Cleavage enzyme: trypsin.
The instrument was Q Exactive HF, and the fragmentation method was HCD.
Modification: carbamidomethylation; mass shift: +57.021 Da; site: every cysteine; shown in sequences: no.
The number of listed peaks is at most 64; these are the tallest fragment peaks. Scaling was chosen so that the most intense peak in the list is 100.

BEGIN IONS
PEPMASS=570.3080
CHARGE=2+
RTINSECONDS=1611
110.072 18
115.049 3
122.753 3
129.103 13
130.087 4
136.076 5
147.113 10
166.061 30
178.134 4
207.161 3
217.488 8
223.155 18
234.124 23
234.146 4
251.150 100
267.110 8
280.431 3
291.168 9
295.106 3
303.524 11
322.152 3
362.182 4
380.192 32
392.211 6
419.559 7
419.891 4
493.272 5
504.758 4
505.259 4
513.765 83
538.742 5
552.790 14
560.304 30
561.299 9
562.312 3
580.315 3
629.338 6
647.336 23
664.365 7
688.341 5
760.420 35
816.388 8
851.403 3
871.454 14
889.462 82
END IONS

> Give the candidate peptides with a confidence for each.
{"LHELSPATGSK": 0.99}

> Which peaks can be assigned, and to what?
imm H 110.072, y(1)-H2O 129.103, y(1)-NH3 130.087, y(1) 147.113, a(2) 223.155, y(2) 234.146, b(2) 251.150, HE internal 267.110, y(3) 291.168, b(3)-H2O 362.182, b(3) 380.192, y(4) 392.211, b(4) 493.272, y(10)-H2O++ 504.758, y(10)-H2O++ 13C 505.259, y(10)++ 513.765, y(6) 560.304, parent-H2O++ 561.299, b(5) 580.315, y(7) 647.336, y(8) 760.420, y(9)-H2O 871.454, y(9) 889.462

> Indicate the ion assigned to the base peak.
The peak at m/z 251.150 comes from b(2), that is, the first 2 residues (LH), charge 1+.

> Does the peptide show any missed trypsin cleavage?
None present.

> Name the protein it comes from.
Large ribosomal subunit protein uL15 (rplO, A0ABT6T9G5, Cohnella hashimotonis), residues 3 to 13.